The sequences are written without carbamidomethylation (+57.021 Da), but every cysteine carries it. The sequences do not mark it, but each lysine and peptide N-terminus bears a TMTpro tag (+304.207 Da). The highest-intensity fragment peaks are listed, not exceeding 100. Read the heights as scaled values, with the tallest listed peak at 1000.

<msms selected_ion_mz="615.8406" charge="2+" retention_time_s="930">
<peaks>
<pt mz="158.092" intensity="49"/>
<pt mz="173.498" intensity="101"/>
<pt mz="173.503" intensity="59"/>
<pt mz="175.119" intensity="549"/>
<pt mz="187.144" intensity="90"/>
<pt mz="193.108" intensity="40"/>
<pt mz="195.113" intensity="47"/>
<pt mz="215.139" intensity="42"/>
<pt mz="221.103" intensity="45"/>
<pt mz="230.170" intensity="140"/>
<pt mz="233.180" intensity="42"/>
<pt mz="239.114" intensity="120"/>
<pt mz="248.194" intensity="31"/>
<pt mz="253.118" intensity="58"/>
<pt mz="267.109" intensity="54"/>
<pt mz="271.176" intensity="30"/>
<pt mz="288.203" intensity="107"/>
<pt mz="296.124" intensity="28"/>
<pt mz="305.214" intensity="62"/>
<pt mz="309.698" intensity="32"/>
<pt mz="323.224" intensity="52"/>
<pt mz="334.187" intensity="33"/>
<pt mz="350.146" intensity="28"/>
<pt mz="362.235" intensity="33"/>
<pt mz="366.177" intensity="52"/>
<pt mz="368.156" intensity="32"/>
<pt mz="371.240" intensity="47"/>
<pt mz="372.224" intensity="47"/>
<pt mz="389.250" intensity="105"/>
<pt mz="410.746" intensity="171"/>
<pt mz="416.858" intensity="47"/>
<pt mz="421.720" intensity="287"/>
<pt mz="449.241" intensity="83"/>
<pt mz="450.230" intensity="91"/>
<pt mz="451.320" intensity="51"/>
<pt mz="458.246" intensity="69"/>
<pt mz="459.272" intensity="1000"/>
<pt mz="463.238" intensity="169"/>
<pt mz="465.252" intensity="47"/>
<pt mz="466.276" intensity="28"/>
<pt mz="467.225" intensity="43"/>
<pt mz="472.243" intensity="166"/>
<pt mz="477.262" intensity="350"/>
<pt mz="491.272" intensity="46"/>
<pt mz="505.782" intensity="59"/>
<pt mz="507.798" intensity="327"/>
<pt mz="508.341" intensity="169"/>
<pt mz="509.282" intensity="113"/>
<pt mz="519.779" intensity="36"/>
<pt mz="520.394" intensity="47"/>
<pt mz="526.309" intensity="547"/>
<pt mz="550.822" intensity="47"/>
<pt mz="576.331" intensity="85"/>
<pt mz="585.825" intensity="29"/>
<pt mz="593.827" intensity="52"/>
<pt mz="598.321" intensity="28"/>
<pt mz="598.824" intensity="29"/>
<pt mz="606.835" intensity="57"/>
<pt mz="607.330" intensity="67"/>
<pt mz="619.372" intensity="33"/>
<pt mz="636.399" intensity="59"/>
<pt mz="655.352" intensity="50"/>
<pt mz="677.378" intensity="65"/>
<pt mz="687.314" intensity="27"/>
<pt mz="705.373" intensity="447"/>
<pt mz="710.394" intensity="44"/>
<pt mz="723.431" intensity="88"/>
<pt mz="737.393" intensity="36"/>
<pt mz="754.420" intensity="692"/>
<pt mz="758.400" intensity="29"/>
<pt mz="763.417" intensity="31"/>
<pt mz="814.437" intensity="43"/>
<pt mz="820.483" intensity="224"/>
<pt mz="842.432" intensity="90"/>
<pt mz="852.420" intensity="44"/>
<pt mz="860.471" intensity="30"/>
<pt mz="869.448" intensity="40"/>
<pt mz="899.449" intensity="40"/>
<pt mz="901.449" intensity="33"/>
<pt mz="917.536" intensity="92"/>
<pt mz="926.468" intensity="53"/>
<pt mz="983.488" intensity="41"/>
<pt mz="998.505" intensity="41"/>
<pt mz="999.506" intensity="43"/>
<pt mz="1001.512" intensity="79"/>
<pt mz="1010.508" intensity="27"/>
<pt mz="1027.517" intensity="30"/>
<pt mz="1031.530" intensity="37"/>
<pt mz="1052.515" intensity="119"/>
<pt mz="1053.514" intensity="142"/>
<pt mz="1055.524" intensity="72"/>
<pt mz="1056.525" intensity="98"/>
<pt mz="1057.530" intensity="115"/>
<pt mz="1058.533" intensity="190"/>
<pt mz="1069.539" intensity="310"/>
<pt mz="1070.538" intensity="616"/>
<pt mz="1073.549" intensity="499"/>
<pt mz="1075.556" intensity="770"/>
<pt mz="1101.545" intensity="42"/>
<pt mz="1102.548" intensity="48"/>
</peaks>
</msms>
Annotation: 175.119 = y1 | 288.203 = y2 | 389.250 = y3 | 526.309 = y4 | 655.352 = y5 | 754.420 = y6 | 869.448 = y7 | 362.235 = b1 | 477.262 = b2 | 576.331 = b3 | 705.373 = b4 | 842.432 = b5 | 421.720 = b5++ | 472.243 = b6++ | 158.092 = y1-NH3 | 271.176 = y2-NH3 | 371.240 = y3-H2O | 372.224 = y3-NH3 | 509.282 = y4-NH3 | 737.393 = y6-NH3 | 852.420 = y7-NH3 | 463.238 = b6-H2O++ | 519.779 = b7-H2O++ | 677.378 = a4 | 814.437 = a5 | 606.835 = prec-H2O++ | 607.330 = prec-NH3++ | 350.146 = int EHT-H2O | 366.177 = int VEH | 368.156 = int EHT | 467.225 = int VEHT | 305.214 = cleaved tag
Sequence: GDVEHTIR
Confidence in the match: firm
Modifications: only the fixed ones | Monoisotopic mass: 1229.6689 Da | Intensity explained: 38% | Bonds covered: 7 of 7 | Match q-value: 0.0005

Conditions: Derived from Rattus norvegicus. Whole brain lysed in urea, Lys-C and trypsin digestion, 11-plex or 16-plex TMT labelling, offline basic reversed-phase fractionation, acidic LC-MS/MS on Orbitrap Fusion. Conditions of this sample: material: whole brain. Enzyme: trypsin. Spectra were recorded on Orbitrap Fusion using HCD fragmentation.